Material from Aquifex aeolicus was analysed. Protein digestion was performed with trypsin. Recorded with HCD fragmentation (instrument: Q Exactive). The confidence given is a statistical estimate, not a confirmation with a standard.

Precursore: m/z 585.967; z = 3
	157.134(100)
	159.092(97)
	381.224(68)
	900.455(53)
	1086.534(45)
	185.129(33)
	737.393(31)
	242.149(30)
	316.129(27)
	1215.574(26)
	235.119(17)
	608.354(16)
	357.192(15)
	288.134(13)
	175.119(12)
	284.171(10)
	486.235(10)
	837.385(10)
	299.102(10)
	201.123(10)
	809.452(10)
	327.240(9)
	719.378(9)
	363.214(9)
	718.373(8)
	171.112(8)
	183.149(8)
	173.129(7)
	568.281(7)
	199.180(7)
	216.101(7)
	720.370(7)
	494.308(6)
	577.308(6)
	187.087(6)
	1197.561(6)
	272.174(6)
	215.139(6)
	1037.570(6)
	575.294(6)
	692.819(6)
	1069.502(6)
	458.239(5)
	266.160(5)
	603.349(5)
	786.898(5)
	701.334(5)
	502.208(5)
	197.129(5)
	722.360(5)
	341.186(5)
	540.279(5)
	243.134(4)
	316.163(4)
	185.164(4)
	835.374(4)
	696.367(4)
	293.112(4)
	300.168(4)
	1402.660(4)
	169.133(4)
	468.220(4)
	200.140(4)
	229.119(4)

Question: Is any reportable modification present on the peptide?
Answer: No, nothing to report.

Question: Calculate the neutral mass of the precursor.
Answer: Take the m/z, subtract 1.00728, multiply what remains by 3, and you get 1754.879 Da.

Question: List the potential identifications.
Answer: ALGLWEWYENLPHK (99%)

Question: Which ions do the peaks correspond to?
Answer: 157.134 a2, 159.092 imm W, 171.112 internal LG, 185.129 b2, 235.119 internal PH, 242.149 b3, 266.160 y2-H2O, 272.174 internal LW-CO, 284.171 y2, 288.134 internal WE-CO, 293.112 internal YE, 300.168 internal LW, 316.129 internal WE, 357.192 internal GLW, 363.214 y3-H2O, 381.224 y3, 486.235 internal GLWE, 494.308 y4, 502.208 internal WEW, 608.354 y5, 692.819 y10-NH3(2+), 701.334 y10(2+), 719.378 y6-H2O, 720.370 y6-NH3, 737.393 y6, 900.455 y7, 1069.502 y8-NH3, 1086.534 y8, 1197.561 y9-H2O, 1215.574 y9

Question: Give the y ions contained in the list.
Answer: y2, y3, y4, y5, y6, y7, y8, y9 and y10.

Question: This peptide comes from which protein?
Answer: Uncharacterized protein aq_460 (aq_460, O66765), residues 18 to 31.

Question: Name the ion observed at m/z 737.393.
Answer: m/z 737.393 is labelled y6, which refers to the last 6 residues (ENLPHK), charge 1+.

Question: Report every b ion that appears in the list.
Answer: b2 and b3.